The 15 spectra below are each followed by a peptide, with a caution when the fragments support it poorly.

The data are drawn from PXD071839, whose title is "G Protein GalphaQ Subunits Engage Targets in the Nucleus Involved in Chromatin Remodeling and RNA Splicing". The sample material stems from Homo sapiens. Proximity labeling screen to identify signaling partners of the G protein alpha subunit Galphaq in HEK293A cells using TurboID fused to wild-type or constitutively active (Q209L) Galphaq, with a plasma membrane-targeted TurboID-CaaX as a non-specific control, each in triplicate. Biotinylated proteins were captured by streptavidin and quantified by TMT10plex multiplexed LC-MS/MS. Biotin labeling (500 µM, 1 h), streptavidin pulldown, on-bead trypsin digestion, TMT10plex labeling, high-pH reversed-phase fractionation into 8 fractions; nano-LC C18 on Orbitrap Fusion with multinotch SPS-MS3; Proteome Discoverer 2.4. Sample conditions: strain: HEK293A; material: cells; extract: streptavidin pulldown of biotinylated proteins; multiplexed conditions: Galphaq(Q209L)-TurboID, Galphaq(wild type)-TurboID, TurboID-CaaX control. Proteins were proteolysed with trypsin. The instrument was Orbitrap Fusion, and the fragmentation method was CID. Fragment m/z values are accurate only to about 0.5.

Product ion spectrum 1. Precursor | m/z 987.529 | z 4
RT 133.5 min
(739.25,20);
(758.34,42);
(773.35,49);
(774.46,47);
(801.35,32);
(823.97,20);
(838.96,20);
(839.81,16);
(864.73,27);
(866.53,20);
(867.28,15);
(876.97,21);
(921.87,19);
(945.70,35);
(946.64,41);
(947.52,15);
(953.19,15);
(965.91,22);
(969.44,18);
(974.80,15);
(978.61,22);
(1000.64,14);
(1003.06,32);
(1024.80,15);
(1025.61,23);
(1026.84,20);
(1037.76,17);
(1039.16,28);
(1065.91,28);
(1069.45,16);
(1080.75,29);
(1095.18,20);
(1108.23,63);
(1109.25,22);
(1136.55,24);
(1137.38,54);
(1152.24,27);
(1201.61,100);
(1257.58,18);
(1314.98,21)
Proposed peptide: [TMTpro]-GDINIEGPSMNIEGPDLNVEGPEGGLK[TMTpro]GPK[TMTpro] selected as M+1
P(correct): 60%
Could also be: [TMTpro]-GDINIEGPSMNIEGPDLN[Deamidated]VEGPEGGLK[TMTpro]GPK[TMTpro], probability 15%; [TMTpro]-GDINIEGPSMN[Deamidated]IEGPDLNVEGPEGGLK[TMTpro]GPK[TMTpro], probability 5%; [TMTpro]-GDIN[Deamidated]IEGPSMNIEGPDLNVEGPEGGLK[TMTpro]GPK[TMTpro], probability 5%; something unlisted, probability 15%
From protein: Neuroblast differentiation-associated protein AHNAK (AHNAK, Q09666)
Assigned peaks for the leading candidate:
y(4)	1037.76
y(13)++	945.70
y(16)++	1108.23
y(16)+++	739.25
y(17)++	1136.55
y(17)+++	758.34
y(18)++	1201.61
y(18)+++	801.35
y(19)++	1257.58
y(20)++	1314.98
b(6)	946.64
y(19)+++ or y(11)++	838.96
b(6) isotope	947.52

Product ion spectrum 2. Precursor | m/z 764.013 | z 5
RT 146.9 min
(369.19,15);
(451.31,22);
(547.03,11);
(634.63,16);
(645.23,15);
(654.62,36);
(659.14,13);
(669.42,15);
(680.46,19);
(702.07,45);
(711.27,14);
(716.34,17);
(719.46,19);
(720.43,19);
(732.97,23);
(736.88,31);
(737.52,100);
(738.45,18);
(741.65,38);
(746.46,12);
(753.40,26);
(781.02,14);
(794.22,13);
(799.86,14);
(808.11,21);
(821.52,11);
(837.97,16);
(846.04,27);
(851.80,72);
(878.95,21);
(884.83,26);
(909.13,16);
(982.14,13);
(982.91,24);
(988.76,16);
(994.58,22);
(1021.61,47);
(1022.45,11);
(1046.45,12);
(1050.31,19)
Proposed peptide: [TMTpro]-NYSPYYNTIDDLK[TMTpro]DQIVDLTVGNN[Deamidated]K[TMTpro]
P(correct): 65%
Could also be: [TMTpro]-NYSPYYNTIDDLK[TMTpro]DQIVDLTVGN[Deamidated]NK[TMTpro], probability 20%; something unlisted, probability 15%
The doubt is over which residue is modified.
From protein: Keratin, type I cytoskeletal 9 (KRT9, P35527)
Assigned peaks for the leading candidate:
y(1)	451.31
y(3)	680.46
y(4)	737.52
y(4)++	369.19
y(19)+++	909.13
b(3)	669.42
b(8)++	654.62
y(4)-H2O	719.46
y(4) isotope	738.45

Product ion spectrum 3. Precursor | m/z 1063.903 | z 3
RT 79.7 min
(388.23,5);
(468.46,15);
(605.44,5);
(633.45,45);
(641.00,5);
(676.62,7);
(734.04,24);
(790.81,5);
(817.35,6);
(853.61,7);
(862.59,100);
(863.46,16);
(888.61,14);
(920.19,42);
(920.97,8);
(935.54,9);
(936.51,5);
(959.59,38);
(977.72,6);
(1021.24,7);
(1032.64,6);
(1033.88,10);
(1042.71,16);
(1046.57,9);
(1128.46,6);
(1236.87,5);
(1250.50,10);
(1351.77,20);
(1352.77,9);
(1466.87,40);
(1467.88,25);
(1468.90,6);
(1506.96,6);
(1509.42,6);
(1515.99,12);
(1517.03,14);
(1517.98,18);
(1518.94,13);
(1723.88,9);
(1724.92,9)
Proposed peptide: [TMTpro]-K[TMTpro]AVAEEDN[Deamidated]GSIGEETDSSPGRK[TMTpro]
P(correct): 85%
Could also be: something unlisted, probability 15%
Monoisotopic mass: 3188.6619 Da
From protein: Stromal interaction molecule 1 (STIM1, Q13586)
Assigned peaks:
y(6)	935.54
y(6)++	468.46
y(9)++	641.00
y(12)++	790.81
y(14)	1723.88
y(15)++	920.19
y(16)++	977.72
b(6)	1236.87
b(7)	1351.77
b(7)++	676.62
y(7)-H2O	1032.64
y(11)++ or b(8)++	734.04
y(14)++ or b(11)++	862.59
b(8) or y(11)	1466.87
y(6) isotope	936.51
b(7) isotope	1352.77
y(14) isotope	1724.92

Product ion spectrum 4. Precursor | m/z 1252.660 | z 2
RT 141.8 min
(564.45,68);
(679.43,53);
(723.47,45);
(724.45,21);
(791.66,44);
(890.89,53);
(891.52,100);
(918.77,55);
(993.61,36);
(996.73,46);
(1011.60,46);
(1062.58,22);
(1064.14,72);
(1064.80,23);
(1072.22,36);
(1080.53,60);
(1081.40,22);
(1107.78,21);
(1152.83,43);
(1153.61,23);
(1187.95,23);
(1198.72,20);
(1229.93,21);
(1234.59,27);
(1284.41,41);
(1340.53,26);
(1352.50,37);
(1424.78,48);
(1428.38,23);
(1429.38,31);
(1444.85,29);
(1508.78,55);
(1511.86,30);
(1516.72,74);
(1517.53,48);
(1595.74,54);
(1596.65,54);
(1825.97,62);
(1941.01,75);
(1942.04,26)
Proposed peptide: [TMTpro]-GPAFNMASPESDFGIN[Deamidated]LK[TMTpro]
P(correct): 90%
Monoisotopic mass: 2503.2914 Da
From protein: Neuroblast differentiation-associated protein AHNAK (AHNAK, Q09666)
Assigned peaks:
y(2)	564.45
y(3)	679.43
y(6)	996.73
y(8)	1198.72
y(10)	1424.78
y(11)	1511.86
y(17)++	1072.22
b(5)	791.66
b(7)	993.61
b(8)	1080.53
b(12)	1508.78
b(15)	1825.97
b(16)	1941.01
b(8)-H2O	1062.58
b(8) isotope	1081.40
b(16) isotope	1942.04

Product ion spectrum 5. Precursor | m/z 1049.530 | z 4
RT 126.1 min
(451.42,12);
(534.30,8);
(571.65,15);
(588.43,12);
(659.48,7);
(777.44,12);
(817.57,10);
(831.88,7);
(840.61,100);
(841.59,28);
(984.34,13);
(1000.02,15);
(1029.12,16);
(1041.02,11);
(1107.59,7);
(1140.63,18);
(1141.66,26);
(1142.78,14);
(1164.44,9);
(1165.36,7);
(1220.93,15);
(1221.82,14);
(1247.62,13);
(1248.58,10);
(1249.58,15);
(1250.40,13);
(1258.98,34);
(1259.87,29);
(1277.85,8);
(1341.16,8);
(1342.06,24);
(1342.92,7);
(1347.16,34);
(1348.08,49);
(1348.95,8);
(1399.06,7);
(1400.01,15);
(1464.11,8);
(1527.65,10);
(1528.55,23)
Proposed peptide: [TMTpro]-NDQN[Deamidated]NC[Carbamidomethyl]PVK[TMTpro]PC[Carbamidomethyl]YLNILEDEQPLNSAAHK[TMTpro]
P(correct): 55%
Could also be: [TMTpro]-NDQ[Deamidated]NNC[Carbamidomethyl]PVK[TMTpro]PC[Carbamidomethyl]YLNILEDEQPLNSAAHK[TMTpro], probability 20%; [TMTpro]-NDQNN[Deamidated]C[Carbamidomethyl]PVK[TMTpro]PC[Carbamidomethyl]YLNILEDEQPLNSAAHK[TMTpro], probability 10%; [TMTpro]-N[Deamidated]DQNNC[Carbamidomethyl]PVK[TMTpro]PC[Carbamidomethyl]YLNILEDEQPLNSAAHK[TMTpro], probability 5%
The doubt is over which residue is modified.
From protein: Pericentriolar material 1 protein (PCM1, Q15154)
Assigned peaks for the leading candidate:
y(1)	451.42
y(2)	588.43
y(3)	659.48
y(5)	817.57
y(8)	1141.66
y(8)++	571.65
y(19)++	1258.98
y(24)+++	1140.63
b(2)	534.30
b(4)	777.44
b(8)	1247.62
b(9)++	840.61
b(14)++	1164.44
b(15)++	1220.93
b(17)++	1342.06
b(19)++	1464.11
b(20)++	1527.65
y(8) isotope	1142.78
b(8) isotope	1248.58

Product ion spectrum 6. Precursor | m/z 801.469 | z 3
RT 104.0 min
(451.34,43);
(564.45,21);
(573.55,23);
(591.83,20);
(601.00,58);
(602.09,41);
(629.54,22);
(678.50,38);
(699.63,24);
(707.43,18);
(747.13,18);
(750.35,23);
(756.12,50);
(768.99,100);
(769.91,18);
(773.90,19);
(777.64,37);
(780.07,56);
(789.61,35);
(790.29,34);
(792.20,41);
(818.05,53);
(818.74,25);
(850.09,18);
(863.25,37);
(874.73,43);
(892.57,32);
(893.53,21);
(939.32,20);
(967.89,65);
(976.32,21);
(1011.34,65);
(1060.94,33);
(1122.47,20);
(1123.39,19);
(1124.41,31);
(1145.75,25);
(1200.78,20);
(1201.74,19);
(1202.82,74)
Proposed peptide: GPQVSGELK[TMTpro]GPGVDVNLK[TMTpro]
P(correct): 99%
Monoisotopic mass: 2401.3826 Da
From protein: Neuroblast differentiation-associated protein AHNAK (AHNAK, Q09666)
Assigned peaks:
y(1)	451.34
y(2)	564.45
y(3)	678.50
y(4)	777.64
y(5)	892.57
y(8)	1145.75
y(8)++	573.55
y(9)	1202.82
y(10)++	818.05
y(11)++	874.73
y(12)++	939.32
y(13)++	967.89
y(14)++	1011.34
y(15)++	1060.94
y(15)+++	707.43
b(9)	1200.78
b(9)++	601.00
b(10)++	629.54
b(13)++	756.12
b(15)++	863.25
b(9)-H2O++	591.83
b(13)-H2O++	747.13
b(8)-H2O or y(16)+++	750.35
y(5) isotope	893.53
b(9) isotope	1201.74

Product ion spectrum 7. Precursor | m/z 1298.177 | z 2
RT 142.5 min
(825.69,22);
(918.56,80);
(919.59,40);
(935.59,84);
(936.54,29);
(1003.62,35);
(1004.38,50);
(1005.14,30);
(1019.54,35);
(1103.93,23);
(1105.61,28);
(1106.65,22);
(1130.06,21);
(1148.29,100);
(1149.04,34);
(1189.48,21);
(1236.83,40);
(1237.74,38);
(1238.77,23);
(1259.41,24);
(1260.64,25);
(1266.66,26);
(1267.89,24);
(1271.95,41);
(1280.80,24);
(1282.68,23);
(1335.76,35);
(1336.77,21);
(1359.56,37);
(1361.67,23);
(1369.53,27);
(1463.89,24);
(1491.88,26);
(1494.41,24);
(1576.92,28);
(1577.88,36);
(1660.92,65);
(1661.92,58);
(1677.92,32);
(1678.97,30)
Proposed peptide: [TMTpro]-SSIVEDGLMVQITPETMN[Deamidated]GLR
P(correct): 75%
Could also be: something unlisted, probability 25%
Assigned peaks:
y(8)	918.56
y(9)	1019.54
y(11)	1260.64
y(12)	1359.56
y(15)	1660.92
b(6)	935.59
b(8)	1105.61
b(9)	1236.83
b(10)	1335.76
b(11)	1463.89
b(12)	1576.92
b(13)	1677.92
y(8) isotope	919.59
b(6) isotope	936.54
b(8) isotope	1106.65
b(9) isotope	1237.74
b(10) isotope	1336.77
y(15) isotope	1661.92
b(13) isotope	1678.97

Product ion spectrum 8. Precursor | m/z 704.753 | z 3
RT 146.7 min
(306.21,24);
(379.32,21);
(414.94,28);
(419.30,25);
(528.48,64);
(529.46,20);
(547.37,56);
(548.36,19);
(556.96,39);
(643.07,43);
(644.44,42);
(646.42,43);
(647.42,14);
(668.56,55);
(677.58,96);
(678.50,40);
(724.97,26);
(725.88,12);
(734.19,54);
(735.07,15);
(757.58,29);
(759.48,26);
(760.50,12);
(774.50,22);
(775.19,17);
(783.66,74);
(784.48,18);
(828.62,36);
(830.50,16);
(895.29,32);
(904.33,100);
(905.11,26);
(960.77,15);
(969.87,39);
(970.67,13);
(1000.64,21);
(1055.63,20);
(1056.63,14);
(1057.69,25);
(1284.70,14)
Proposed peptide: [TMTpro]-LIILAN[Deamidated]GGPQALVQIMR
P(correct): 95%
Monoisotopic mass: 2111.2461 Da
From protein: Junction plakoglobin (JUP, P14923)
Assigned peaks:
y(2)	306.21
y(3)	419.30
y(4)	547.37
y(5)	646.42
y(6)	759.48
y(7)	830.50
y(9)	1055.63
y(9)++	528.48
y(10)++	556.96
y(12)	1284.70
y(12)++	643.07
b(3)	644.44
b(4)	757.58
b(4)++	379.32
b(5)	828.62
b(5)++	414.94
b(7)	1000.64
b(8)	1057.69
b(11)++	677.58
b(12)++	734.19
b(13)++	783.66
b(15)++	904.33
b(16)++	969.87
b(11)-H2O++	668.56
b(12)-H2O++	724.97
b(13)-H2O++	774.50
b(15)-H2O++	895.29
b(16)-H2O++	960.77
y(4) isotope	548.36
y(5) isotope	647.42
y(6) isotope	760.50
y(9) isotope	1056.63

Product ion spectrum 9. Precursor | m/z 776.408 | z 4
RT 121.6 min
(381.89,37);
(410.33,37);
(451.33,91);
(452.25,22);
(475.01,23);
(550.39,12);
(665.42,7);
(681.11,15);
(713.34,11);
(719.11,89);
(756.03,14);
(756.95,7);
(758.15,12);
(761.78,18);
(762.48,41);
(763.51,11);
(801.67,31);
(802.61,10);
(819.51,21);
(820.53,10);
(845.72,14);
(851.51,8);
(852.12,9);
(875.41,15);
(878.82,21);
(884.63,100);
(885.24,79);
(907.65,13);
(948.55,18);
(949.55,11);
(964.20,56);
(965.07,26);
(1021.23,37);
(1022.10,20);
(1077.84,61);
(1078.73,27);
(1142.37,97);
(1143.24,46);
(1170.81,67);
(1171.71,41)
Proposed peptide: [TMTpro]-VEAPSLDVHM[Oxidation]DSPDINIEGPDVK[TMTpro] selected as M+1
P(correct): 70%
Could also be: [TMTpro]-VEAPSLDVHM[Oxidation]DSPDIN[Deamidated]IEGPDVK[TMTpro], probability 15%; something unlisted, probability 15%
Either deamidation, or the instrument picked a heavier isotope.
Assigned peaks for the leading candidate:
y(1)	451.33
y(2)	550.39
y(3)	665.42
y(4)	762.48
y(4)++	381.89
y(5)	819.51
y(5)++	410.33
y(6)	948.55
y(6)++	475.01
y(13)++	852.12
b(11)++	758.15
b(12)++	801.67
b(14)++	907.65
b(15)++	964.20
b(16)++	1021.23
b(17)++	1077.84
b(18)++	1142.37
b(19)++	1170.81
y(1) isotope	452.25
y(4) isotope	763.51
y(5) isotope	820.53
y(6) isotope	949.55

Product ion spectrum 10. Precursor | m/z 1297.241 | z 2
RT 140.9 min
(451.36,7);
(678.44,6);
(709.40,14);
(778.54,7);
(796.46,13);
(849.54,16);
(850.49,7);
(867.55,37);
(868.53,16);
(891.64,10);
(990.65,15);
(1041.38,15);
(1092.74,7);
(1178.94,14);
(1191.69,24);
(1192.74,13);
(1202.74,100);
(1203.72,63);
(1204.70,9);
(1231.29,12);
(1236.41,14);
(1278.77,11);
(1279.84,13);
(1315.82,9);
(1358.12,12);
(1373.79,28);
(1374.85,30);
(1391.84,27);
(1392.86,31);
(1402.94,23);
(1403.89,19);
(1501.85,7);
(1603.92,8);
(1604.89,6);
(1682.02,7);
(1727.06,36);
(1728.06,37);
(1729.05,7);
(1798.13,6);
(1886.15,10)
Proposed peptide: [TMTpro]-SFGISAPQVSIPDVNVNLK[TMTpro]
P(correct): 99%
Monoisotopic mass: 2592.4772 Da
From protein: Neuroblast differentiation-associated protein AHNAK (AHNAK, Q09666)
Assigned peaks:
y(1)	451.36
y(3)	678.44
y(5)	891.64
y(6)	990.65
y(8)	1202.74
y(9)	1315.82
y(10)	1402.94
y(11)	1501.85
y(13)	1727.06
y(14)	1798.13
b(4)	709.40
b(5)	796.46
b(6)	867.55
b(9)	1191.69
b(10)	1278.77
b(11)	1391.84
b(13)	1603.92
b(5)-H2O	778.54
b(6)-H2O	849.54
b(11)-H2O	1373.79
b(11)-NH3	1374.85
b(6) isotope	868.53
b(9) isotope	1192.74
y(8) isotope	1203.72
y(10) isotope	1403.89
b(13) isotope	1604.89
y(13) isotope	1728.06

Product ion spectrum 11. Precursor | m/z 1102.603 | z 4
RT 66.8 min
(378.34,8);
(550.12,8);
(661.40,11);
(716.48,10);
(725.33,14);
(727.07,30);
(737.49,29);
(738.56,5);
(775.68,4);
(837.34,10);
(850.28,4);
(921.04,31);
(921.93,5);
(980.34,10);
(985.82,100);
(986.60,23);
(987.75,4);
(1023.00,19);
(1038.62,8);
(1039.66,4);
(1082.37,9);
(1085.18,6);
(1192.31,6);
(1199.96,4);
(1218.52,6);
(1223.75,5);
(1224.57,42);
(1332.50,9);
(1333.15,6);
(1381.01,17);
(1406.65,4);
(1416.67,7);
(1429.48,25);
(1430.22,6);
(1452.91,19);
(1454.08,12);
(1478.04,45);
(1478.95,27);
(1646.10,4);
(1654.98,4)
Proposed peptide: [TMTpro]-K[TMTpro]PPPAPQQPPPPPAPHPQQHPQQHPQNQAHGK[TMTpro] selected as M+1
P(correct): 40%
Could also be: [TMTpro]-K[TMTpro]PPPAPQQPPPPPAPHPQQHPQQHPQN[Deamidated]QAHGK[TMTpro], probability 10%; [TMTpro]-K[TMTpro]PPPAPQQPPPPPAPHPQQHPQQHPQNQ[Deamidated]AHGK[TMTpro], probability 10%; [TMTpro]-K[TMTpro]PPPAPQQPPPPPAPHPQQHPQQHPQ[Deamidated]NQAHGK[TMTpro], probability 5%; something unlisted, probability 35%
Assigned peaks for the leading candidate:
y(4)	716.48
y(10)++	725.33
y(12)++	837.34
y(16)++	1082.37
y(18)++	1199.96
y(21)++	1332.50
y(22)++	1381.01
y(23)++	1429.48
y(24)++	1478.04
y(24)+++	985.82
b(1)	737.49
b(8)	1452.91
b(8)++	727.07
b(9)++	775.68
y(22)+++ or b(12)++	921.04
b(1) isotope	738.56
b(8) isotope	1454.08

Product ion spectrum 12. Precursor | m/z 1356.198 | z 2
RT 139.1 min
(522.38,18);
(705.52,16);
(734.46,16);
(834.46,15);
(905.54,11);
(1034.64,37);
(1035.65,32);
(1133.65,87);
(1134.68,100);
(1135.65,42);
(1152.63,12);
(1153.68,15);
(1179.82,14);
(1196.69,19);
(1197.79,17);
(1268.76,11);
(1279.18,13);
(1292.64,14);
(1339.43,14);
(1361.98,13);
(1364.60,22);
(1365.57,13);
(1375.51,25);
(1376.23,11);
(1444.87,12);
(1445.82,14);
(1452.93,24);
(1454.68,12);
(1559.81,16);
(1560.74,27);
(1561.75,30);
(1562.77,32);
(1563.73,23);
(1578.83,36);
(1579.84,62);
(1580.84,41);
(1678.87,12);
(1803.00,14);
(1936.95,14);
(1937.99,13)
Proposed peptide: no peptide assigned

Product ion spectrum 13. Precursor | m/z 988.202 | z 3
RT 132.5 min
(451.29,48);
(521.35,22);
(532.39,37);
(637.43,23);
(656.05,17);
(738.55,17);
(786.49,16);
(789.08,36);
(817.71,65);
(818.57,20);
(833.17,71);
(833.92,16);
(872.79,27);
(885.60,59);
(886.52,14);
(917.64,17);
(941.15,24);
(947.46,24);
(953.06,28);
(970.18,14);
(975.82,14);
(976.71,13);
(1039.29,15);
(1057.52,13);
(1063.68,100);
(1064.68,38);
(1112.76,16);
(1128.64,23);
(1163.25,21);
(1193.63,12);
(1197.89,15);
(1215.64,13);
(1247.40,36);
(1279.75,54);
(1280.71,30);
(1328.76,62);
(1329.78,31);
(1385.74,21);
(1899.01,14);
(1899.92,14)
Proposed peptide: [TMTpro]-TDPPAVN[Deamidated]GASLGPSISEPDLTSVK[TMTpro] selected as M+1
P(correct): 90%
Monoisotopic mass: 2960.5839 Da
From protein: Tyrosine-protein phosphatase non-receptor type 14 (PTPN14, Q15678)
Assigned peaks:
y(1)	451.29
y(3)	637.43
y(4)	738.55
y(7)	1063.68
y(9)	1279.75
y(12)++	789.08
y(13)++	817.71
y(15)++	917.64
y(16)++	953.06
y(18)++	1039.29
b(2)	521.35
b(5)	786.49
b(8)	1057.52
b(9)	1128.64
b(10)	1215.64
b(11)	1328.76
b(12)	1385.74
b(17)	1899.01
b(20)++	1112.76
b(21)++	1163.25
b(15)-H2O++	833.17
b(17)-H2O++	941.15
b(22)-H2O++	1197.89
b(23)-H2O++	1247.40
y(2)-H2O or y(7)++	532.39
b(16)++ or b(6)	885.60
y(7) isotope	1064.68
y(9) isotope	1280.71
b(11) isotope	1329.78
b(17) isotope	1899.92

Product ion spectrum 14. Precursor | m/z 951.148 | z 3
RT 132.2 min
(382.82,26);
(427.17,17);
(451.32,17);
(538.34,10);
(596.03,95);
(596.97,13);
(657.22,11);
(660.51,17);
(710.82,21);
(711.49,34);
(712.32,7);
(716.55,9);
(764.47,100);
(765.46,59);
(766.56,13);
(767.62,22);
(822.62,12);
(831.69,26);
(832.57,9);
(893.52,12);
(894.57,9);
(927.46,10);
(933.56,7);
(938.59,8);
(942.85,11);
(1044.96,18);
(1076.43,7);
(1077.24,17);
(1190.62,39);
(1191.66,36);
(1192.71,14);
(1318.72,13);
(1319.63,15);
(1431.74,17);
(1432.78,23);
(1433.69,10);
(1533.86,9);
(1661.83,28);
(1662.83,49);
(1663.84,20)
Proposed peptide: QGSSLNLFEDVQITEPEAEPESK[TMTpro]
P(correct): 99%
Monoisotopic mass: 2850.4096 Da
From protein: Rab11 family-interacting protein 1 (RAB11FIP1, Q6WKZ4)
Assigned peaks:
y(1)	451.32
y(2)	538.34
y(4)	764.47
y(4)++	382.82
y(5)	893.52
y(9)	1319.63
y(10)++	710.82
y(11)	1533.86
y(11)++	767.62
y(14)++	938.59
b(12)	1318.72
b(13)	1431.74
b(13)++	716.55
b(19)++	1044.96
b(11)++ or y(8)++	596.03
b(15)-H2O++ or y(12)-H2O++	822.62
y(12)++ or b(15)++	831.69
y(8) or b(11)	1190.62
y(12) or b(15)	1661.83
y(4) isotope	765.46
y(5) isotope	894.57

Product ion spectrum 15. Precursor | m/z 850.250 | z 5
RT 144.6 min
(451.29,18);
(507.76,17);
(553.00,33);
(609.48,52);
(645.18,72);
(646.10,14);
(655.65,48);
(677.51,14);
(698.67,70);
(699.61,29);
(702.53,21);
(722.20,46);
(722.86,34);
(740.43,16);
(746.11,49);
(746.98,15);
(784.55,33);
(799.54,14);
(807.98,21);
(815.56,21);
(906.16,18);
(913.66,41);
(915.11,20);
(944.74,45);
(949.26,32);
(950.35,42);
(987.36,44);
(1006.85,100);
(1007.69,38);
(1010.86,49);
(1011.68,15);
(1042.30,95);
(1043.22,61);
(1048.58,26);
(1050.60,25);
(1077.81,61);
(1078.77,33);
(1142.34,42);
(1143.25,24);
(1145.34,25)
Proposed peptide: [TMTpro]-VAAGVLC[Carbamidomethyl]ELAQDK[TMTpro]EAADAIDAEGASAPLM[Oxidation]ELLHSR selected as M+1
P(correct): 80%
Could also be: something unlisted, probability 20%
Assigned peaks:
y(7)++	451.29
y(8)++	507.76
y(15)++	799.54
y(17)++	913.66
y(18)++	949.26
y(19)++	1006.85
y(20)++	1042.30
y(21)++	1077.81
y(22)++	1142.34
y(23)+++	906.16
y(26)+++	1010.86
y(27)+++	1048.58
b(5)	702.53
b(6)	815.56
y(17)+++ or b(9)++	609.48